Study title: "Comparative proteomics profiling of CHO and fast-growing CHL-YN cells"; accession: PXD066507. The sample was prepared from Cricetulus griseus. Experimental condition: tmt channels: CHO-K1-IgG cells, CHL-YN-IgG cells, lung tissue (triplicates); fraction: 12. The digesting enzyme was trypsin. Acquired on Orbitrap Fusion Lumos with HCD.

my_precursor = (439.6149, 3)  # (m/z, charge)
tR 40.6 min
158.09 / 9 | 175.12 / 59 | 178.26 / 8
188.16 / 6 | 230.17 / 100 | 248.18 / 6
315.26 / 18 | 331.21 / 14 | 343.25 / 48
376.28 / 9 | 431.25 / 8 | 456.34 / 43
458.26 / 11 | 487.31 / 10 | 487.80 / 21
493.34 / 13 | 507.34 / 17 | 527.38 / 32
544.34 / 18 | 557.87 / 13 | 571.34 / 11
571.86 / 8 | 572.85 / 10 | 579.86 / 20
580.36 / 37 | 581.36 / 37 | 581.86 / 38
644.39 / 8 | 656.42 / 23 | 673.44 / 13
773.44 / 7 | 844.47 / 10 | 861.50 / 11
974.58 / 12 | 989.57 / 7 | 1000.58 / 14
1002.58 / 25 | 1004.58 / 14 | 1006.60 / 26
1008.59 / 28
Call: [TMT6plex]-LLAEK[TMT6plex]ER
Certainty: 0.99
PTMs: a TMT 6/10/11-plex tag on the N-terminus and a TMT 6/10/11-plex tag on K5
Theoretical neutral mass: 1315.8229 Da
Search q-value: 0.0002
Order taken from the database: none
Assignments:
158.09 / 9 "y1-NH3+" | 175.12 / 59 "y1+" | 178.26 / 8 "unknown"
188.16 / 6 "unknown" | 230.17 / 100 "tag ion" | 248.18 / 6 "unknown"
315.26 / 18 "a1+" | 331.21 / 14 "y3++" | 343.25 / 48 "b1+"
376.28 / 9 "unknown" | 431.25 / 8 "y5++" | 456.34 / 43 "b2+"
458.26 / 11 "unknown" | 487.31 / 10 "EK[TMT6plex] internal" | 487.80 / 21 "y6++"
493.34 / 13 "unknown" | 507.34 / 17 "b5++" | 527.38 / 32 "b3+"
544.34 / 18 "unknown" | 557.87 / 13 "unknown" | 571.34 / 11 "unknown"
571.86 / 8 "b6++" | 572.85 / 10 "unknown" | 579.86 / 20 "unknown"
580.36 / 37 "unknown" | 581.36 / 37 "unknown" | 581.86 / 38 "unknown"
644.39 / 8 "y3-NH3+" | 656.42 / 23 "b4+" | 673.44 / 13 "unknown"
773.44 / 7 "y4-NH3+" | 844.47 / 10 "y5-NH3+" | 861.50 / 11 "y5+"
974.58 / 12 "y6+" | 989.57 / 7 "unknown" | 1000.58 / 14 "unknown"
1002.58 / 25 "unknown" | 1004.58 / 14 "unknown" | 1006.60 / 26 "unknown"
1008.59 / 28 "unknown"